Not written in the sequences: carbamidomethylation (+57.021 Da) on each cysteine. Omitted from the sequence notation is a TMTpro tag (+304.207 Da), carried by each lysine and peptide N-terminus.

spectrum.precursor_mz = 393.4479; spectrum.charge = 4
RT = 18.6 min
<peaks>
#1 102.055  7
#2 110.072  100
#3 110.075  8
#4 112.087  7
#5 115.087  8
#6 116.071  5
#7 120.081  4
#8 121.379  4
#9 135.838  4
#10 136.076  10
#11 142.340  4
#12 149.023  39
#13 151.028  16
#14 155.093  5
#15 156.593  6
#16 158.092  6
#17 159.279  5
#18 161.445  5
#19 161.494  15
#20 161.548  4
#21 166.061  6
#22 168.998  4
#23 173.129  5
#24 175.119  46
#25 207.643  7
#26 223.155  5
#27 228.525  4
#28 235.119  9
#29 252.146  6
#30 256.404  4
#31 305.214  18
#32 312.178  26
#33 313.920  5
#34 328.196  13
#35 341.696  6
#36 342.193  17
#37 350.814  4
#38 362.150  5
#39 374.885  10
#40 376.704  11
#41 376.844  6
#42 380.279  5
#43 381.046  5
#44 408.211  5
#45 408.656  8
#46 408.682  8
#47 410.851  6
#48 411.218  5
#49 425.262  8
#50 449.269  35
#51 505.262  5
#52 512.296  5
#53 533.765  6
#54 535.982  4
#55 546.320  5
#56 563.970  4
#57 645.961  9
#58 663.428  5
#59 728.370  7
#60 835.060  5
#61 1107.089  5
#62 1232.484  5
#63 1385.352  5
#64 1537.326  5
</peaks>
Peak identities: 175.12 (y1); 312.18 (y2); 156.59 (y2++); 425.26 (y3); 512.30 (y4); 728.37 (y6); 449.27 (b2); 546.32 (b3); 342.19 (b4++); 158.09 (y1-NH3); 235.12 (int PH); 102.06 (immonium E); 110.07 (immonium H); 112.09 (immonium R-NH3); 305.21 (cleaved tag)
Proposed peptides:
1) SGPHCSESIHR [99%]
Matched intensity: 47%
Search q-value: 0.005
Organism: Homo sapiens
Precursor neutral mass: 1569.762 Da
Order not fixed by the main ion series: S1-G2, S6-E7

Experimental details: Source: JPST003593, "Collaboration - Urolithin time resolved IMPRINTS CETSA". The sample was obtained from Homo sapiens. Sample conditions: strain: HEK293; material: cells; fraction: 2. Digestion of the proteins employed trypsin. Mass spectrometer Q Exactive, fragmentation HCD.